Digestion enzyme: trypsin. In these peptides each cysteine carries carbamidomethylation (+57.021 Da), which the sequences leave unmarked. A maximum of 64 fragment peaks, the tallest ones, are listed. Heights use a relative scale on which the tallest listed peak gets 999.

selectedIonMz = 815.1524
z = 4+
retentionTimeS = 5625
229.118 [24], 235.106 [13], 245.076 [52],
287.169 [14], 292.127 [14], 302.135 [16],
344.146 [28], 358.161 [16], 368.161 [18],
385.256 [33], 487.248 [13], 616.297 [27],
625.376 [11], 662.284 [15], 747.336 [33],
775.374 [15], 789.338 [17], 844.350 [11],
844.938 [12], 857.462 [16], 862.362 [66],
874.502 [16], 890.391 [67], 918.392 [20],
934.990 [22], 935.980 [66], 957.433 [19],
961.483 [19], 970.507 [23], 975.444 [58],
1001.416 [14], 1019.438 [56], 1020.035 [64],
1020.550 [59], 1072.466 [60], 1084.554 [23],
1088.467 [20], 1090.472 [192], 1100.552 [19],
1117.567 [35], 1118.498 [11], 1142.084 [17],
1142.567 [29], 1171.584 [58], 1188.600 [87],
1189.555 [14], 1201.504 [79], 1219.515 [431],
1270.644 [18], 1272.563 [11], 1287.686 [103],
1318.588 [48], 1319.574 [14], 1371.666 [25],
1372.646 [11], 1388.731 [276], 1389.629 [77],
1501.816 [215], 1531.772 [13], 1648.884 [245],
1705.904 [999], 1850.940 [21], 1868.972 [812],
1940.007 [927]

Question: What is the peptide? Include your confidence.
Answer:
* AETGKEMDLDEVAYGFLTVANETMTRPIR - firm

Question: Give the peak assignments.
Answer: y3 385.256, y7 874.502, y9 1117.567, y11 1287.686, y12 1388.731, y13 1501.816, y14 1648.884, y15 1705.904, y16 1868.972, y16^2 934.990, y17 1940.007, y17^2 970.507, y18^2 1020.035, y19^2 1084.554, y20^2 1142.084, b3 302.135, b5 487.248, b6 616.297, b7 747.336, b8 862.362, b9 975.444, b10 1090.472, b11 1219.515, b12 1318.588, b13 1389.629, y5-NH3 625.376, y7-NH3 857.462, y9-NH3 1100.552, y10-NH3 1171.584, y15-NH3^2 844.938, b8-H2O 844.350, b9-H2O 957.433, b10-H2O 1072.466, b11-H2O 1201.504, internal-DL 229.118, internal-AY 235.106, internal-DE 245.076, internal-TGK 287.169, internal-AYG 292.127, internal-DLD 344.146, internal-LDE 358.161, internal-YGF 368.161

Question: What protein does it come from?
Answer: 5-oxoprolinase (SMACR_03136, A0A8S8ZXX1), residues 467 to 495.

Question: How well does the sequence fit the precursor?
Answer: The calculated value is m/z 815.1509, and the resulting error is +1.9 ppm.